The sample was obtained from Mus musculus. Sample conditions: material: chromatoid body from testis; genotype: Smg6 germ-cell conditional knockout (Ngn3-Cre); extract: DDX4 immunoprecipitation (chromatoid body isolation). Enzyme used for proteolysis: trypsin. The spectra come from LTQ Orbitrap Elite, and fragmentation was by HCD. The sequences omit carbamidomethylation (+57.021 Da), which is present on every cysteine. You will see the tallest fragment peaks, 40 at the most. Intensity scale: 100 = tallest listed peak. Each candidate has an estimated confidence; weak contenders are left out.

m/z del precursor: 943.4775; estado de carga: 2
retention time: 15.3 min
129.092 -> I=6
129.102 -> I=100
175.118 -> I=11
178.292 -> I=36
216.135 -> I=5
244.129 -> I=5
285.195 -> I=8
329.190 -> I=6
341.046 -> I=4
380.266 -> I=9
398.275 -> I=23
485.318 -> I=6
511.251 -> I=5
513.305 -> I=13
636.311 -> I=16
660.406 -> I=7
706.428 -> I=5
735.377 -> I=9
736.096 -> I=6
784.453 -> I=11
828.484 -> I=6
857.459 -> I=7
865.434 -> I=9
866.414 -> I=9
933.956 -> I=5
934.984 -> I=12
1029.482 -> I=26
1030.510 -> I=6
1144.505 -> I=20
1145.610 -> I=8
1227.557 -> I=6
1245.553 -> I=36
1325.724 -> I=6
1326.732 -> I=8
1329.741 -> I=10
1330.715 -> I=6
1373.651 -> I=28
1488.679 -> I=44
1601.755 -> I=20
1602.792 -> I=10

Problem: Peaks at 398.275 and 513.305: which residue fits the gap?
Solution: For a gap of 115.030, the match is aspartate (D), with residue mass 115.027.

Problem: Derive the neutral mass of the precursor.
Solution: 1884.940 Da. Working: subtract the proton mass 1.00728 from the m/z, then multiply by 2.

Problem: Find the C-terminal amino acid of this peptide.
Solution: Arginine, R.

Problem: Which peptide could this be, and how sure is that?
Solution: GVKIDKTDYMVGSYGPR
Certainty: secure, 99%

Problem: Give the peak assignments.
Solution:
a2 129.102
y1 175.118
internal-DK-CO 216.135
internal-DK 244.129
b3 285.195
y3 329.190
b4-H2O 380.266
b4 398.275
b5 513.305
y6 636.311
y7 735.377
b8 857.459
y15++ 865.434
y8 866.414
y9 1029.482
y10 1144.505
y11-H2O 1227.557
y11 1245.553
y12 1373.651
y13 1488.679
y14 1601.755

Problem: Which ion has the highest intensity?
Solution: The signal at m/z 129.102 corresponds to a2, namely the first 2 residues (GV), charge 1+, minus CO.

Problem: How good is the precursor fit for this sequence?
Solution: The error is 0.0 ppm relative to the theoretical m/z of 943.4775.

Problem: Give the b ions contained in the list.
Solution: b3, b4, b5 and b8.